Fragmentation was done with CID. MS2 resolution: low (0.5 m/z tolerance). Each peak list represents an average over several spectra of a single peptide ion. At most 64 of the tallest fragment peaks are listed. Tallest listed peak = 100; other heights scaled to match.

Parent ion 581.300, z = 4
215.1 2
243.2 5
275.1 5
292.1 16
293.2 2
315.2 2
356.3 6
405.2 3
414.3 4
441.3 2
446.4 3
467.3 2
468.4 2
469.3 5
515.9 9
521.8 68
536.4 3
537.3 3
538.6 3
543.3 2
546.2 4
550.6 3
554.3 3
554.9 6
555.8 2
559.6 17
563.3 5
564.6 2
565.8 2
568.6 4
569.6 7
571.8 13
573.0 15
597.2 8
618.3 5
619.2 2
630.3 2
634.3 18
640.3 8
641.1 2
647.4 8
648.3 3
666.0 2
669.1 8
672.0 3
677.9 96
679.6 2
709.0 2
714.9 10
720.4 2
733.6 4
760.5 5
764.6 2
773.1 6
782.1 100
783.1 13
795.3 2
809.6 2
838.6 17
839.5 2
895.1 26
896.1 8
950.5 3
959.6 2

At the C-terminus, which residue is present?
Lysine (K)

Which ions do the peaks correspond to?
y14(2+) 782.1, y18(3+) 677.9, y14(3+) 521.8, y16(2+) 895.1, y15(3+) 559.6, y15(2+) 838.6, b2 292.1, b10(2+) 573.0, b12(2+) 714.9, b5 647.4, y11(2+) 618.3, b2-NH3 275.1, b6 760.5, y4 414.3, y13(2+) 733.6, b3 405.2, b5+i 648.3, y17(2+) 959.6, y3 315.2, y7 795.3

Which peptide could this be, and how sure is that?
YQLEILPETGHFVHEDVPAK (firm, 99%)

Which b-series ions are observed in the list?
b2, b3, b5, b6, b10 and b12.

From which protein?
Protein phosphatase methylesterase 1 (ppe1, Q9P7D2), residues 294 to 313.

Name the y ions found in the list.
y3, y4, y7, y11, y13, y14, y15, y16, y17 and y18.